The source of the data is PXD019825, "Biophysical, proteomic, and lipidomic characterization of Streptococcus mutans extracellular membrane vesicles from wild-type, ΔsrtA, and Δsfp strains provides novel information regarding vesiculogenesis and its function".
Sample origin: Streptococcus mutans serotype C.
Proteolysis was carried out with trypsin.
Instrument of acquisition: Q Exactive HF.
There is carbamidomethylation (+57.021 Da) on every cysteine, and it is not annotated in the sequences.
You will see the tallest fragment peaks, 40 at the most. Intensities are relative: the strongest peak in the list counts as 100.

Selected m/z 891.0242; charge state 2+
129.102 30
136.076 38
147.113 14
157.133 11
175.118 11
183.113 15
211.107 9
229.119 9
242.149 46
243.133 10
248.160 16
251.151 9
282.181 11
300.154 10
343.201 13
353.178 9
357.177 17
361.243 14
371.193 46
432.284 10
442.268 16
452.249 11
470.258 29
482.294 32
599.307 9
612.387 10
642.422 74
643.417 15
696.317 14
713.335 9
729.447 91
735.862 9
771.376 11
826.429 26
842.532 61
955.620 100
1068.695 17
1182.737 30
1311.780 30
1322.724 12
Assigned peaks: y1 = 147.113 | y2 = 248.160 | y3 = 361.243 | y4 = 432.284 | y6 = 642.422 | y7 = 729.447 | y8 = 842.532 | y9 = 955.620 | y10 = 1068.695 | y11 = 1182.737 | y12 = 1311.780 | b3 = 242.149 | b4 = 371.193 | b5 = 470.258 | b6 = 599.307 | b7 = 713.335 | b8 = 826.429 | y1-H2O = 129.102 | b4-H2O = 353.178 | b5-H2O = 452.249 | b7-NH3 = 696.317 | a5 = 442.268 | int. EV-H2O = 211.107 | int. EV = 229.119 | int. IE = 243.133 | int. PLA = 282.181 | int. GIE = 300.154 | int. ENI = 357.177
First choice: AGIEVENIIISPLALTK [99%]
Modified residues: none
Theoretical neutral mass: 1780.0346 Da
Mass error: -0.4 ppm
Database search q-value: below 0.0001
Order taken from the database: A1-I3, P12-L13